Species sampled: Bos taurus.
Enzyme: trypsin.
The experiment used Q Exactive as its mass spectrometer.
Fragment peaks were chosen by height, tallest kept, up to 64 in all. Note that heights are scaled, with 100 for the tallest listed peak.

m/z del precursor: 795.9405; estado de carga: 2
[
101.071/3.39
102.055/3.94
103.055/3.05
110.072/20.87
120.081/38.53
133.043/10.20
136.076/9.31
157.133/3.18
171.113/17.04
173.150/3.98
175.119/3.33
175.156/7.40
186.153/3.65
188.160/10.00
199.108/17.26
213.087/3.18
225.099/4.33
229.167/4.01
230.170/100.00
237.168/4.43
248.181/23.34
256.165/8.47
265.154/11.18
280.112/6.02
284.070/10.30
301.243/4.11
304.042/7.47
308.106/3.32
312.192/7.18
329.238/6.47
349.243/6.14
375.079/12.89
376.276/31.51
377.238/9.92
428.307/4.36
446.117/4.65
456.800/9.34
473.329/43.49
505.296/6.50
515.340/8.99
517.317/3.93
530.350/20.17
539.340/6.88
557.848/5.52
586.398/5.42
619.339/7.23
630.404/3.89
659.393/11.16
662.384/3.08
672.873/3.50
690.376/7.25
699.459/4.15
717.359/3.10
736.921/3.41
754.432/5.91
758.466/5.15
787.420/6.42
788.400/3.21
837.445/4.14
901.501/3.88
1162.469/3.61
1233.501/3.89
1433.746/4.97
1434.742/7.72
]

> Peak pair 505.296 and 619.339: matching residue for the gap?
The distance between the peaks is 114.043, which fits the residue mass of asparagine (N), 114.043.

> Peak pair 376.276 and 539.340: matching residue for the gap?
Gap of 163.064 observed, consistent with residue mass 163.063 for tyrosine (Y).

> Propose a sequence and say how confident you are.
[TMT6plex]-FQNAFSQYK[TMT6plex]
Confidence: confident, 99%

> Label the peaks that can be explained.
101.071 = imm Q | 120.081 = imm F | 136.076 = imm Y | 230.170 = whole tag | 349.243 = a1 | 376.276 = y1 | 377.238 = b1 | 505.296 = b2 | 539.340 = y2 | 619.339 = b3 | 662.384 = a4 | 690.376 = b4 | 754.432 = y4 | 787.420 = parent-NH3^2+ | 837.445 = b5 | 901.501 = y5

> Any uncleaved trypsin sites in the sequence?
Zero.

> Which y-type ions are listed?
y1, y2, y4 and y5.

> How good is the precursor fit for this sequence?
Against the calculated m/z of 795.9377, the error is +3.6 ppm.